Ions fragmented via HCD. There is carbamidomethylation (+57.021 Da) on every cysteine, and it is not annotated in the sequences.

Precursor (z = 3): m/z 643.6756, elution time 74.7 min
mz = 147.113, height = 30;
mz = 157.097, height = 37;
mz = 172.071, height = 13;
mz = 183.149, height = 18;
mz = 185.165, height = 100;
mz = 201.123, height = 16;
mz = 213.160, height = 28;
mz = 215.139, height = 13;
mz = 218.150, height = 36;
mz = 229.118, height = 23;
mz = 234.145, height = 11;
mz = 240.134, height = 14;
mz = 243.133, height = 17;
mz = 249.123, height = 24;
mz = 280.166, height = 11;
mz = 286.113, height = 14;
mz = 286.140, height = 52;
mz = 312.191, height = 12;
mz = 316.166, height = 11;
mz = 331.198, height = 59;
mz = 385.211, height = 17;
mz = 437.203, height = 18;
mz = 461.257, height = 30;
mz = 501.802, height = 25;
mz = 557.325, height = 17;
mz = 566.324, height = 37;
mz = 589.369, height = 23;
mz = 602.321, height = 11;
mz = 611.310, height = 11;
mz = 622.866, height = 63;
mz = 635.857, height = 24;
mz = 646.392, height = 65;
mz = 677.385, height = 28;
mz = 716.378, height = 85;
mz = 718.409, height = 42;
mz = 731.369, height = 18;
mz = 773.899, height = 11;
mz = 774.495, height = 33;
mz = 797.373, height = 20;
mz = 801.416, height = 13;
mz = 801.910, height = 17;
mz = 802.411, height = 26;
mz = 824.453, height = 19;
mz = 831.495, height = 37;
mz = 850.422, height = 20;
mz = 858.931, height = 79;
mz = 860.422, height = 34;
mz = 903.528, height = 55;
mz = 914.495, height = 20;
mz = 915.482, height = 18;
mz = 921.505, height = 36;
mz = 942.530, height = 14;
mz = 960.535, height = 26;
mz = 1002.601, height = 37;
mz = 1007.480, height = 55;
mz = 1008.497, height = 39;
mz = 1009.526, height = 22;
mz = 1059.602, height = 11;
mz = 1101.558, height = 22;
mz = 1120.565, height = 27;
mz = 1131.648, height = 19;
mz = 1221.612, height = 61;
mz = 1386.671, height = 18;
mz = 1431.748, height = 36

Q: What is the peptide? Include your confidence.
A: VINGNPITIFQ[+0.9840]ERDPSK 99%

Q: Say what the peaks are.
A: [(147.11, "y1"), (234.15, "y2"), (331.20, "y3"), (602.32, "y5"), (731.37, "y6"), (1007.48, "y8"), (1120.57, "y9"), (1221.61, "y10"), (611.31, "y10 2+"), (1431.75, "y12"), (716.38, "y12 2+"), (801.91, "y14 2+"), (858.93, "y15 2+"), (915.48, "y16 2+"), (213.16, "b2"), (157.10, "y3-H2O 2+"), (850.42, "y15-NH3 2+"), (185.17, "a2"), (286.11, "int(NGN)"), (312.19, "int(PIT)"), (802.41, "y14 2+ 13C")]

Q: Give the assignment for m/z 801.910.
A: It is y14 2+ at m/z 801.910: the last 14 residues (GNPITIFQERDPSK), charge 2+.